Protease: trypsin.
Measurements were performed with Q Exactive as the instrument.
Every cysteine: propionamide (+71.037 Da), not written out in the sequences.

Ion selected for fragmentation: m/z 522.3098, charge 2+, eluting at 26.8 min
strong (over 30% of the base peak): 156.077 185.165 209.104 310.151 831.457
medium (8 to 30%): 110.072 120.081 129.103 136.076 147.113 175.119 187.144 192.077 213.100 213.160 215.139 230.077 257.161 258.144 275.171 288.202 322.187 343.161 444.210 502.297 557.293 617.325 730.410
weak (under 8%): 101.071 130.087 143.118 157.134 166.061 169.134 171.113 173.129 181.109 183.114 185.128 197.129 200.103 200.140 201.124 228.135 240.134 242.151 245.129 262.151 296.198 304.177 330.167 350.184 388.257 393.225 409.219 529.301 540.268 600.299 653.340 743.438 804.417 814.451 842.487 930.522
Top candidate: LVTIDNIQK [secure]
Modified residues: none
Chemical formula: C46H82N12O15
Calculated mass: 1042.6023 Da
Error: +2.7 ppm
Bond coverage: 8 of 8
Measured neutral mass: 1042.605 Da
Order taken from the database: none
Peaks accounted for:
y1+ +K 147.113
y2+ +Q 275.171
y3+ +I 388.257
y4+ +N 502.297
y5+ +D 617.325
y6+ +I 730.410
y7+ +T 831.457
y8+ +V 930.522
b2+ +LV 213.160
y1-H2O+ 129.103
y1-NH3+ 130.087
y2-H2O+ 257.161
y2-NH3+ 258.144
y5-NH3+ 600.299
b3-H2O+ 296.198
a2+ 185.165
int TID 330.167
int IDN 343.161
int TIDN 444.210
imm Q 101.071